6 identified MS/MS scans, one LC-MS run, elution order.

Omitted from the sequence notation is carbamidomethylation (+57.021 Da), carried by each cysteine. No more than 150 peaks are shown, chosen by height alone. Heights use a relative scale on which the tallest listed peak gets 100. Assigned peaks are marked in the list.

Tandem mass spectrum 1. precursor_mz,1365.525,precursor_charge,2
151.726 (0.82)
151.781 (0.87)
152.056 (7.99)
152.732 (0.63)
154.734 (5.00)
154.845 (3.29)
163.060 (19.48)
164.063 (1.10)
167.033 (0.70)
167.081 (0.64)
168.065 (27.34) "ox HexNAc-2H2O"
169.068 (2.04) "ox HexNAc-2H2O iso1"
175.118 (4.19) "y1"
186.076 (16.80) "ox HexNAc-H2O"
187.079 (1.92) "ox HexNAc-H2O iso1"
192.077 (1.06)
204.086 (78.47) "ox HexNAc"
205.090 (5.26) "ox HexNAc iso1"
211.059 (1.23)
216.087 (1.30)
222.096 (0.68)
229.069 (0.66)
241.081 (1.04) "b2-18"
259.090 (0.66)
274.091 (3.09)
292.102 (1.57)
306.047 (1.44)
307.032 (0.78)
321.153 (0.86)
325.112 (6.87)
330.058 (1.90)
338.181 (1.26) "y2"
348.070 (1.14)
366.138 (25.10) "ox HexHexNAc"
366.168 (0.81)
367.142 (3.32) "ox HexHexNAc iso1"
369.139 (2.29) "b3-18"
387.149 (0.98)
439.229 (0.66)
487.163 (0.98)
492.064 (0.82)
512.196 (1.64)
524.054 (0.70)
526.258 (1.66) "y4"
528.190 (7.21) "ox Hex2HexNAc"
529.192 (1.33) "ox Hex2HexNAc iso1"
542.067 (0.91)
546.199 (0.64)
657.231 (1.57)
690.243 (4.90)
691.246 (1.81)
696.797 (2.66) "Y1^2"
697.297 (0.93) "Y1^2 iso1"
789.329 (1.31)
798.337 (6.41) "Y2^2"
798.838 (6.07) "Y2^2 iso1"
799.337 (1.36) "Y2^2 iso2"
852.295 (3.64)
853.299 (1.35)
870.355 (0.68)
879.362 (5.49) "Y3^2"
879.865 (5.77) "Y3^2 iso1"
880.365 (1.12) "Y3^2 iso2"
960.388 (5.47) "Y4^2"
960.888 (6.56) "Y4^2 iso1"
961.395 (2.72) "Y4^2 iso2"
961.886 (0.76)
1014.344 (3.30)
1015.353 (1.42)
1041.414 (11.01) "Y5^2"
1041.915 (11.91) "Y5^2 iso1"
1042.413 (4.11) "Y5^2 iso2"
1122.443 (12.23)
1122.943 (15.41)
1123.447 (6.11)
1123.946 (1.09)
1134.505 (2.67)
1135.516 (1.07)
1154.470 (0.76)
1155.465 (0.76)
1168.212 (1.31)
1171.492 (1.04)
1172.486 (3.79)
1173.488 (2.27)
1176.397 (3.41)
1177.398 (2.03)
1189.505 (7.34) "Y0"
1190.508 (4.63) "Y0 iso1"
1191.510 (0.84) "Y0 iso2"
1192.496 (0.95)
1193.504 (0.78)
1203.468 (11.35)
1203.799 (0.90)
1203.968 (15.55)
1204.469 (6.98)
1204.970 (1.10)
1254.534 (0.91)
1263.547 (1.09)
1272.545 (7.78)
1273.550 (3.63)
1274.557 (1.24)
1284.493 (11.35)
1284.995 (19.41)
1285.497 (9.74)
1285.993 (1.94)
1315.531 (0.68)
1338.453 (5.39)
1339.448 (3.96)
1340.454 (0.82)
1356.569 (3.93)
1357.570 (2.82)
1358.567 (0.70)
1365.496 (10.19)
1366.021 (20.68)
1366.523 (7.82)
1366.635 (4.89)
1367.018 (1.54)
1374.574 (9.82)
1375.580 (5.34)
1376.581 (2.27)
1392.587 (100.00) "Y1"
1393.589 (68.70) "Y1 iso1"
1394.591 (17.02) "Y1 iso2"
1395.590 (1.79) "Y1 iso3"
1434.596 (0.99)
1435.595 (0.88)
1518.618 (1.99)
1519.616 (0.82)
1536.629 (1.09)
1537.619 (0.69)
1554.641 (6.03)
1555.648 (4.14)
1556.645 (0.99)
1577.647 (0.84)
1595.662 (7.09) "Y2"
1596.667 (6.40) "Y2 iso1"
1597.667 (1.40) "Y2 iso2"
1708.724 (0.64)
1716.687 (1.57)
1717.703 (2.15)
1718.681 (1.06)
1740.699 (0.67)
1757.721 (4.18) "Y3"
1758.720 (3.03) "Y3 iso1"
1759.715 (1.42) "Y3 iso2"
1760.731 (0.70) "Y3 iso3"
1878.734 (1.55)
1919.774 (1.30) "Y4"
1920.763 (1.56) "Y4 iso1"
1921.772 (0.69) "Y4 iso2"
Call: EEQYNSTYR carrying about 1541 Da of N-glycan of unsettled composition
Certainty: 90%
Neutral mass: 2729.035 Da

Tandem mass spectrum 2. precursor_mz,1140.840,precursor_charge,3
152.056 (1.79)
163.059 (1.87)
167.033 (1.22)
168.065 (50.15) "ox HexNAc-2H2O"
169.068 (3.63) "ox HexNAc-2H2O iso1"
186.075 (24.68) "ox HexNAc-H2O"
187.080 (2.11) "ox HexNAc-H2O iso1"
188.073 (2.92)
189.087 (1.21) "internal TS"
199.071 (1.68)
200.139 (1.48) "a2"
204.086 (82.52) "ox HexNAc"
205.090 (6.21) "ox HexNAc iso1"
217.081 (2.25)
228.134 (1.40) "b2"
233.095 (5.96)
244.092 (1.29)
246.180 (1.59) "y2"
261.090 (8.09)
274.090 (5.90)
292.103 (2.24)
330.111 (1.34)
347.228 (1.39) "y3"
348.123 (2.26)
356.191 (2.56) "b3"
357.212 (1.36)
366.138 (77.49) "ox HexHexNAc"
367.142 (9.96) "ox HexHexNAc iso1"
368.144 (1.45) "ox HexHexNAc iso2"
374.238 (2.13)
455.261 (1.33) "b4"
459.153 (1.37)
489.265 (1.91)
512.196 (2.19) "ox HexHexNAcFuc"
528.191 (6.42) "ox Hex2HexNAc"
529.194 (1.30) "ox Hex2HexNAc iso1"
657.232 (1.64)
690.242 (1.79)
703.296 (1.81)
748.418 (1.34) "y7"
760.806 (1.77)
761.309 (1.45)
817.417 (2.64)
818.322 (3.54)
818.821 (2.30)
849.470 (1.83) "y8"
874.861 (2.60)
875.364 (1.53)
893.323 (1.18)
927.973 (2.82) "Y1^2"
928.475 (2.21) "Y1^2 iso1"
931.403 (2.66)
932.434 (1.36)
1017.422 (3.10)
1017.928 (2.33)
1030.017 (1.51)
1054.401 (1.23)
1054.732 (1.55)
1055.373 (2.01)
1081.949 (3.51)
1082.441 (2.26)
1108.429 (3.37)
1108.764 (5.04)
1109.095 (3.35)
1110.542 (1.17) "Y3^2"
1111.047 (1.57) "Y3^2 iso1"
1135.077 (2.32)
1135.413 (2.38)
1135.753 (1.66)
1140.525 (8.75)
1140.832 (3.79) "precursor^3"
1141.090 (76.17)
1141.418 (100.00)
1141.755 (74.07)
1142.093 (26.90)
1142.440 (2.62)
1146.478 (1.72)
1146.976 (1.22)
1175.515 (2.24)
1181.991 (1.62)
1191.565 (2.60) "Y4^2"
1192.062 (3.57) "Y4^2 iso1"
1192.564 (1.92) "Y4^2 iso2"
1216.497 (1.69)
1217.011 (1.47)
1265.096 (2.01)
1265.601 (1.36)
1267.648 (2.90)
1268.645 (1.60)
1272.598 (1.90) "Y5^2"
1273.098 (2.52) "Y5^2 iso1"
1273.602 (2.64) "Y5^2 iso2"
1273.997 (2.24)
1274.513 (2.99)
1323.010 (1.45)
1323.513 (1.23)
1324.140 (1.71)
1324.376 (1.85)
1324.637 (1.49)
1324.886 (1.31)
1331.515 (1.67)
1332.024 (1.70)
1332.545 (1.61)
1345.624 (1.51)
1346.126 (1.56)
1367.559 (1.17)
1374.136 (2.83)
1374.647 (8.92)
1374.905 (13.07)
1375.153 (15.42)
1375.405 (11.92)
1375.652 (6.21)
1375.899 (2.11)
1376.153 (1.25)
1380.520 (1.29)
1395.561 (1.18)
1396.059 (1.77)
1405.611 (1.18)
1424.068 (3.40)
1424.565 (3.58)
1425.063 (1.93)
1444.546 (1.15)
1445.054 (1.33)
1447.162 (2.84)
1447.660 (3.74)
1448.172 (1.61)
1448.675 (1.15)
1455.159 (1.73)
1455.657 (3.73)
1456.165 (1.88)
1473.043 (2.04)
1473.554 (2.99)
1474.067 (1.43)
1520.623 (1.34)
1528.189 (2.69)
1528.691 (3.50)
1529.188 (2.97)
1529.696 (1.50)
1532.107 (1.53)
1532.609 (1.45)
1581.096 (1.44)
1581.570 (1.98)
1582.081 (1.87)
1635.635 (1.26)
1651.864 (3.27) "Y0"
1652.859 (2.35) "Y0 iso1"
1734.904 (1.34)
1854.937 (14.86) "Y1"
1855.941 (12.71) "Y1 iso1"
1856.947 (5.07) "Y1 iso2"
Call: NLQVYNATSNSLTVK plus an N-glycan near 1769 Da; its composition is open
Certainty: 90%
Neutral mass: 3419.498 Da

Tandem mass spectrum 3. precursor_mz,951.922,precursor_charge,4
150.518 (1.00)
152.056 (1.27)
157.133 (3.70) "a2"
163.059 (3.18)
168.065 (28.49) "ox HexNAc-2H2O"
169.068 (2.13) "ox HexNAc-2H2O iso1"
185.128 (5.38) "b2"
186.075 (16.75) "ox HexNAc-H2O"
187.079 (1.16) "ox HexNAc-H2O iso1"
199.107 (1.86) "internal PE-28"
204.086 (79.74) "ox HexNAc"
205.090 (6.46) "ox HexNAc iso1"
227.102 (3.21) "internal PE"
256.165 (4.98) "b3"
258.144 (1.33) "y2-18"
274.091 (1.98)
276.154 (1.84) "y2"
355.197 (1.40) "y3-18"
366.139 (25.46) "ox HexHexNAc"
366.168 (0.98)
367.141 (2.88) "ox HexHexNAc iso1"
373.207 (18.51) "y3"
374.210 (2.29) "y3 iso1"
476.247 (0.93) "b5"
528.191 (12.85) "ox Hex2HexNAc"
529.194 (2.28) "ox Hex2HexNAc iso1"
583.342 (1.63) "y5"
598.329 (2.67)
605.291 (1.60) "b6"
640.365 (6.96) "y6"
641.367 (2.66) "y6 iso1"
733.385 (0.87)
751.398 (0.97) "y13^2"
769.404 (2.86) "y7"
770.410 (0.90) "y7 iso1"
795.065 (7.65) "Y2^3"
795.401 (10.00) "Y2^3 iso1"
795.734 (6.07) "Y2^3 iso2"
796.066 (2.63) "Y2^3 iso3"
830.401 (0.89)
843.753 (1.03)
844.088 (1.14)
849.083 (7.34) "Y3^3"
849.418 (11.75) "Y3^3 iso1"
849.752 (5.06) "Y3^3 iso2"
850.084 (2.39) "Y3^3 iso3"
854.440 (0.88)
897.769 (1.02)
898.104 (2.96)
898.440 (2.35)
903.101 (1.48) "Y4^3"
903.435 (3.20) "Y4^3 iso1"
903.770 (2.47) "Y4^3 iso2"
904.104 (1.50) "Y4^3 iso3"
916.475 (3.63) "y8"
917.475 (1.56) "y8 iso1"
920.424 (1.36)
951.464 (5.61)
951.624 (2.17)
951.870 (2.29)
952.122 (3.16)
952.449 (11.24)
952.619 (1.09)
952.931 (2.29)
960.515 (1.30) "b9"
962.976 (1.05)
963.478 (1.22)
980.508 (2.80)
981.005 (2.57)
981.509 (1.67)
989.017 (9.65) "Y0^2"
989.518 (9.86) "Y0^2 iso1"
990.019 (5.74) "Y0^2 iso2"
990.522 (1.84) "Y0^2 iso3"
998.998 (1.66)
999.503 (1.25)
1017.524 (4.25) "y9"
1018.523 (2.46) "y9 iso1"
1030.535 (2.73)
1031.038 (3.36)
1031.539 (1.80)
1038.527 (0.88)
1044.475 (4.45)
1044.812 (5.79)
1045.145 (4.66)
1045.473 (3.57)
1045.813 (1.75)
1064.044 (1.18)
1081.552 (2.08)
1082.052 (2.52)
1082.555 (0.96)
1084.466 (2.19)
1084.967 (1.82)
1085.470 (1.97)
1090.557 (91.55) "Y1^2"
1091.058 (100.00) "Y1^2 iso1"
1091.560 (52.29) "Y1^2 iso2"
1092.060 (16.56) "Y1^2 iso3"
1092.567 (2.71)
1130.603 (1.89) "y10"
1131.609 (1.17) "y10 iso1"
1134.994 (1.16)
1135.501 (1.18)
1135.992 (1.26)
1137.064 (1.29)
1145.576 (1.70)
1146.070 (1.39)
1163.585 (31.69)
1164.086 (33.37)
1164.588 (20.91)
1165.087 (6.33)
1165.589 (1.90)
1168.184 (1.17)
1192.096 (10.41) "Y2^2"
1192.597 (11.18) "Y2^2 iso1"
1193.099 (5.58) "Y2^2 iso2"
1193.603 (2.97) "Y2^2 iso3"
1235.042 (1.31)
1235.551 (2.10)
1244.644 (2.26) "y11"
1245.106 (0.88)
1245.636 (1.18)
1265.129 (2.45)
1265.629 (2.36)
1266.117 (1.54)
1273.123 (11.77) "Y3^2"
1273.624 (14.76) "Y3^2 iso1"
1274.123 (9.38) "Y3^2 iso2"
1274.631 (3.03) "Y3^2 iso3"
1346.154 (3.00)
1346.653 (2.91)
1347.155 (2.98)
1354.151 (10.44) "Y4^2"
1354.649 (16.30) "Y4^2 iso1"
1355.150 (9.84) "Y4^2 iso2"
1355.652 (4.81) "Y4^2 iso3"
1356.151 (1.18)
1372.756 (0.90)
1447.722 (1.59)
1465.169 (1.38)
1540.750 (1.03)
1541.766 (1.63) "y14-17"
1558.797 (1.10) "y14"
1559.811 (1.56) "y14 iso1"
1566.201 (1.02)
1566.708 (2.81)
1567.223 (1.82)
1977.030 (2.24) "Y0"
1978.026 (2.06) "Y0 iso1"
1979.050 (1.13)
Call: ALAYGEKNLTFEGPLPEK with an N-glycan of about 1826 Da, composition not settled, taking the precursor as the M+2 isotope peak
Certainty: 90%
Neutral mass: 3803.659 Da

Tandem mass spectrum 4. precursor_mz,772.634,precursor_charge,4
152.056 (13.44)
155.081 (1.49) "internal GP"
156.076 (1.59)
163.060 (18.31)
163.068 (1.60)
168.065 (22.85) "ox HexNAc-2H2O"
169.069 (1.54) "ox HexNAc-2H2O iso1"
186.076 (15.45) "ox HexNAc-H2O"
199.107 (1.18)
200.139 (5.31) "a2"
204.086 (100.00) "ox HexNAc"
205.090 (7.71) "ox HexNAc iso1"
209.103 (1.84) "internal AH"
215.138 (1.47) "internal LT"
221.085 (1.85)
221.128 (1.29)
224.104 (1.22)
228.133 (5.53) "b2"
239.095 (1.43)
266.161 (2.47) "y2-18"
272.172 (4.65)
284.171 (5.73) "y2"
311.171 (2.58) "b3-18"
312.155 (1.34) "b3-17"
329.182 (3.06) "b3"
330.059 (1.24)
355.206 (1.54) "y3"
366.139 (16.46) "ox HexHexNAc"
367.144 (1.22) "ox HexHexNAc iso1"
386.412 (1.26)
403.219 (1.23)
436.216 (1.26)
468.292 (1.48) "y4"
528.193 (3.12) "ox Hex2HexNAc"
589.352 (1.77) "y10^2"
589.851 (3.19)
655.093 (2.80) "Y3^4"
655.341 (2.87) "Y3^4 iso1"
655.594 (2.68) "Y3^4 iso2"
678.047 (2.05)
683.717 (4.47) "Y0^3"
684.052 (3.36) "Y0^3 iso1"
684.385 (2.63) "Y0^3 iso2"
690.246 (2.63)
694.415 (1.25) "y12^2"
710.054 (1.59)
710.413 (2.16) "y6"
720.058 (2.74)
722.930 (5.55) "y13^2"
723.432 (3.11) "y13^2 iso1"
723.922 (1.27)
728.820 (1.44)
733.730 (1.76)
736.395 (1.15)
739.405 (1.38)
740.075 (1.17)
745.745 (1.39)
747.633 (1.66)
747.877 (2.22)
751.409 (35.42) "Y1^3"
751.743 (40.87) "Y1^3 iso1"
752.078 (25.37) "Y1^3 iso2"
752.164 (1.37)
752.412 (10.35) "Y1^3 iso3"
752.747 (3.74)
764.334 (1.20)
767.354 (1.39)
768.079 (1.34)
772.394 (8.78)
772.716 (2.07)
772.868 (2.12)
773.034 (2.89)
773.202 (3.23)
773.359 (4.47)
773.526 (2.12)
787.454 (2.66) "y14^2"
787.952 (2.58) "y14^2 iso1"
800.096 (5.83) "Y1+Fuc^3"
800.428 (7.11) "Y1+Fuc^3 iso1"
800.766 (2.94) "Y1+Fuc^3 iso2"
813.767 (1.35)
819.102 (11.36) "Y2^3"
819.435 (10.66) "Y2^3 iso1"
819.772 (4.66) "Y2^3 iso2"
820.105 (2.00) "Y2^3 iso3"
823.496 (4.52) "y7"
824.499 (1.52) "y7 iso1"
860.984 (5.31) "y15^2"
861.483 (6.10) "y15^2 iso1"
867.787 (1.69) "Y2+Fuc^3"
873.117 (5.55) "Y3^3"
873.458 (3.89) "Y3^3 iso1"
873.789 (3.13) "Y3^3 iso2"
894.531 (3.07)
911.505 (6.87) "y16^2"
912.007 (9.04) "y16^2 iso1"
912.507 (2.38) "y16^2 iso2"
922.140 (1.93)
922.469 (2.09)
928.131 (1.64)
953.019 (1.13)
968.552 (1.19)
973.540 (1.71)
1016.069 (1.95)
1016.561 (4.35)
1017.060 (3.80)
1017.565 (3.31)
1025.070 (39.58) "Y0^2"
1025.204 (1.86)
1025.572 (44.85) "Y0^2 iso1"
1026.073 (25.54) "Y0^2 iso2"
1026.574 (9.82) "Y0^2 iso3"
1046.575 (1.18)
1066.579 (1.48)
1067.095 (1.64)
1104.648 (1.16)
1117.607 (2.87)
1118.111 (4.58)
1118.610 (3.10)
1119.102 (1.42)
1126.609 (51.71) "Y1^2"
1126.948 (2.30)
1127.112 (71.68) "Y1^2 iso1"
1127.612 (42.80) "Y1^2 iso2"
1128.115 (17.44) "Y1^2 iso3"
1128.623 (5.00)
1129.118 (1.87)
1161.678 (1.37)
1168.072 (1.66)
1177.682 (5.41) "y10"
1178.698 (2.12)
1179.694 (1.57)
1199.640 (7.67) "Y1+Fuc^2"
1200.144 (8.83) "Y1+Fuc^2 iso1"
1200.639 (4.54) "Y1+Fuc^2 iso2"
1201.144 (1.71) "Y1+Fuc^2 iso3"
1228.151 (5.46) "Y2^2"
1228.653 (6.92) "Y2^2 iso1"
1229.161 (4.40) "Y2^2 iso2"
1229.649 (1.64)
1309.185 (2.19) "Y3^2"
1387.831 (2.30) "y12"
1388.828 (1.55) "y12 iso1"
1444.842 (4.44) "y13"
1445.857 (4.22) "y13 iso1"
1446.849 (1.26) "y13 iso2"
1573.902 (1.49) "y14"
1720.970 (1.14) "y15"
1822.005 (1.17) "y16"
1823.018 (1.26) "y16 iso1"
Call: N[Glycan:HexNAc2Hex3Fuc1]LTFEGPLPEKIELLAHK
Certainty: 90%
Neutral mass: 3086.507 Da

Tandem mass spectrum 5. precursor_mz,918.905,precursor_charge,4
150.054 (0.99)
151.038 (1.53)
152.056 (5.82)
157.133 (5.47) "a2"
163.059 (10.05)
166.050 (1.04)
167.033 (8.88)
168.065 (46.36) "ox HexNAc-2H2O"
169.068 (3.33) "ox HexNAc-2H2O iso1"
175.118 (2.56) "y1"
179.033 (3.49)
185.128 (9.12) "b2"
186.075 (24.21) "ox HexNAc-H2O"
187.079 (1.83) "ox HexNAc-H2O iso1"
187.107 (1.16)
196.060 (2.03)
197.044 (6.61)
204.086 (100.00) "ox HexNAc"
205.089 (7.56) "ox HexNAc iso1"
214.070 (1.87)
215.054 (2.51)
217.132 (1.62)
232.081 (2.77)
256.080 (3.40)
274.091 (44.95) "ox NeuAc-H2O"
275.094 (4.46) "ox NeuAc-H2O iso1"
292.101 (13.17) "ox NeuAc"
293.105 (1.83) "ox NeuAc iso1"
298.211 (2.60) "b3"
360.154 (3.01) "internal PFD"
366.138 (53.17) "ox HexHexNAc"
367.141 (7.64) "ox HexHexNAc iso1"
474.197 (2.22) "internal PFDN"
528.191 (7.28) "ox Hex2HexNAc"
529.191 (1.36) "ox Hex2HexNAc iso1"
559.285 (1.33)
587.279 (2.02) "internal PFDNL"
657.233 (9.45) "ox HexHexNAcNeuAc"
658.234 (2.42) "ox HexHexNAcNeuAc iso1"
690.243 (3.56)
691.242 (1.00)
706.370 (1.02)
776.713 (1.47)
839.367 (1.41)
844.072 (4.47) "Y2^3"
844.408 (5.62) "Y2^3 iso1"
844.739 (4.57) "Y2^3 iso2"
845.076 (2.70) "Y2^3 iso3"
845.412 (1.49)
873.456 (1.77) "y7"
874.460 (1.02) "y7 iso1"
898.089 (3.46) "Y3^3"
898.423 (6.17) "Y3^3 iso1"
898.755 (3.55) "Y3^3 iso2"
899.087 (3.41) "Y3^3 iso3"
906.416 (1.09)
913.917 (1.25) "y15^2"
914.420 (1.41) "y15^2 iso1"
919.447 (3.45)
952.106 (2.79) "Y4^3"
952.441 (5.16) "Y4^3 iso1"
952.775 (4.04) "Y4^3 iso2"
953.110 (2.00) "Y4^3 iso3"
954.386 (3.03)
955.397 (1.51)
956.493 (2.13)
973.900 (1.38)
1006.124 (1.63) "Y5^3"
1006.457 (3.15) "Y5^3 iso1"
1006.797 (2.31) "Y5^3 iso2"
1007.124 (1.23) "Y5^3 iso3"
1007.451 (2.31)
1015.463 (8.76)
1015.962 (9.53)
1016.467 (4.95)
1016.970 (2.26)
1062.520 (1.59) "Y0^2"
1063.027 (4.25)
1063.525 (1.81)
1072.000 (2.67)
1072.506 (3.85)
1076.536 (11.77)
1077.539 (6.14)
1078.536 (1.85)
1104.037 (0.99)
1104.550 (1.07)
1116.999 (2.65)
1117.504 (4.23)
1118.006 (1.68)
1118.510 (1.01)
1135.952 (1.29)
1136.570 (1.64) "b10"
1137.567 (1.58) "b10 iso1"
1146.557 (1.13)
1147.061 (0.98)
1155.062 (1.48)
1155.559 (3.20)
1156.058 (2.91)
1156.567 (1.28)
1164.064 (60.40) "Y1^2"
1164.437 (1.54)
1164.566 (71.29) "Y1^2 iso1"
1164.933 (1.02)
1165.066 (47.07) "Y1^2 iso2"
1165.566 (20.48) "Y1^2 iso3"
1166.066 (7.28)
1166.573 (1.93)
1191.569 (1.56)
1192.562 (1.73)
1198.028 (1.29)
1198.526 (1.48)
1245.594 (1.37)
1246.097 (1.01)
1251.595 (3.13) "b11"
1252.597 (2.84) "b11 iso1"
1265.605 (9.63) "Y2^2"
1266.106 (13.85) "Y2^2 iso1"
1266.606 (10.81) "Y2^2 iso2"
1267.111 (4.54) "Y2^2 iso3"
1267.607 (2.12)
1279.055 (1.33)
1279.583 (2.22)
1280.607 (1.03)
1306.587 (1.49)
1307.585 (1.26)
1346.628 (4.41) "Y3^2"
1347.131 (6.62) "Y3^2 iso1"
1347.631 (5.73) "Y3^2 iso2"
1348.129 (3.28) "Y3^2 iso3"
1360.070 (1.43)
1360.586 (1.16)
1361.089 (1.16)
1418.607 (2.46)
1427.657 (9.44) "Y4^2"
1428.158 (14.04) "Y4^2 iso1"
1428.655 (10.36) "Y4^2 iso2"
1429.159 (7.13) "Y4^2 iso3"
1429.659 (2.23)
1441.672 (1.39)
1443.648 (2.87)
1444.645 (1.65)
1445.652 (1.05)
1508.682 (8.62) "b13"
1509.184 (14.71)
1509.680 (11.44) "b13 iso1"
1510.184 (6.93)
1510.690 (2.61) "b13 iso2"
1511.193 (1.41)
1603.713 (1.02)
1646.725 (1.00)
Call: ALLPFDNLHDDPCLLTN[Glycan:HexNAc3Hex4NeuAc1]R
Certainty: 90%
Neutral mass: 3671.591 Da

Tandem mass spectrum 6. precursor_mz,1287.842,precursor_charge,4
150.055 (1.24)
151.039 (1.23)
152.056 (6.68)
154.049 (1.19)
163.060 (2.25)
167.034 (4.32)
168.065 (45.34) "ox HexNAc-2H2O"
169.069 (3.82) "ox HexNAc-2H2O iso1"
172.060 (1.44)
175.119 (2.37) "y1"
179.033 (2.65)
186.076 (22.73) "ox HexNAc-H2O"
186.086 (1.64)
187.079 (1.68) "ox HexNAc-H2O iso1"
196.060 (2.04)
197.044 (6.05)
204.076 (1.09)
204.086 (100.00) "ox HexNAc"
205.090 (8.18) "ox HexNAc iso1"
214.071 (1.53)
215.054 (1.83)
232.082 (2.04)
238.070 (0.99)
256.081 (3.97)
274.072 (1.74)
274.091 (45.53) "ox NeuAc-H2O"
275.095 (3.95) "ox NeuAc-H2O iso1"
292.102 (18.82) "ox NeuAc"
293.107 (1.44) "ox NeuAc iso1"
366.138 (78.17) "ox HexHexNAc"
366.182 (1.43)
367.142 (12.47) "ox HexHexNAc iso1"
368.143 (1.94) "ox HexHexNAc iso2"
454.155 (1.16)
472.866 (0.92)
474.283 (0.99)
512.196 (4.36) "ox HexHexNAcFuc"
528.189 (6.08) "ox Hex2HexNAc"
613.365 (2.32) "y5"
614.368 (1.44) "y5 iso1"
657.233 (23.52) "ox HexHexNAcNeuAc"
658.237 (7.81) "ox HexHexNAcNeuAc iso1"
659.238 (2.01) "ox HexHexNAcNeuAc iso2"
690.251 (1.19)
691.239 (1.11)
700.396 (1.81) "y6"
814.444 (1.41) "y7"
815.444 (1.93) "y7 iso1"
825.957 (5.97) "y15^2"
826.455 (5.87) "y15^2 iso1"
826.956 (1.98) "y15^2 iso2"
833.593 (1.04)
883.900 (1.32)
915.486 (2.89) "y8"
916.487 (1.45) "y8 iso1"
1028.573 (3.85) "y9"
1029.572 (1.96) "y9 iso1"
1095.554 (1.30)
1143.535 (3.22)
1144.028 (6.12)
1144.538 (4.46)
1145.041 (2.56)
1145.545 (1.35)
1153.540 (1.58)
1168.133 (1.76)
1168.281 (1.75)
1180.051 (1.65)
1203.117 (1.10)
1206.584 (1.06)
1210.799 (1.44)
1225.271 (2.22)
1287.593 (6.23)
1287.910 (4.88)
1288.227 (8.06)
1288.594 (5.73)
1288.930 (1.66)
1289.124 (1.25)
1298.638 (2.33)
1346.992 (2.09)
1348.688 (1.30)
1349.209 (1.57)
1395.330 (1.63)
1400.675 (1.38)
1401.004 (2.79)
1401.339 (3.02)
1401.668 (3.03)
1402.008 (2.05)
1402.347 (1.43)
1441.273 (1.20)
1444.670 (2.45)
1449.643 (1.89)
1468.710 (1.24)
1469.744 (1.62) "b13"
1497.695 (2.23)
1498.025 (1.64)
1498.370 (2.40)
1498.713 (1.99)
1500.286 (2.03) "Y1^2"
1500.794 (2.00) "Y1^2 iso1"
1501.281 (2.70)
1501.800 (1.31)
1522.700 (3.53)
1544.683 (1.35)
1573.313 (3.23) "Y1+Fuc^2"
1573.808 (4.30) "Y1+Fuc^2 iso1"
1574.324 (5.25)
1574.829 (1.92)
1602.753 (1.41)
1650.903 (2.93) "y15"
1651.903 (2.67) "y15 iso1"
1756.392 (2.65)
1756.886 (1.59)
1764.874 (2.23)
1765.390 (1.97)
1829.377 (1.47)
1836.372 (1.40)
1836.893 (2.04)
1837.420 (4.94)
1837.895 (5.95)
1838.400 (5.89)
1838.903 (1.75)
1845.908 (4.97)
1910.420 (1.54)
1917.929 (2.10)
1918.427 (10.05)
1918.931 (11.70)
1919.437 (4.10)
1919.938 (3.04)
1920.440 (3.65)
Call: RSN[Glycan:HexNAc4Hex5Fuc1NeuAc2]YTPITNVPPEVTVLTNSPVELR picked at isotope +1
Certainty: 90%
Neutral mass: 5147.339 Da (M+1 peak)

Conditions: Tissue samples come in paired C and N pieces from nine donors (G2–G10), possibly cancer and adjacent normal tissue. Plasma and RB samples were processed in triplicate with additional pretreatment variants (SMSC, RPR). Proteins digested either in solution (ISD) or by protein aggregation capture (PAC); optional plasma pretreatments coded SMSC and RPR; LC-MS/MS proteomics. Peptides were produced with trypsin as the protease. MS/MS fragmentation: HCD.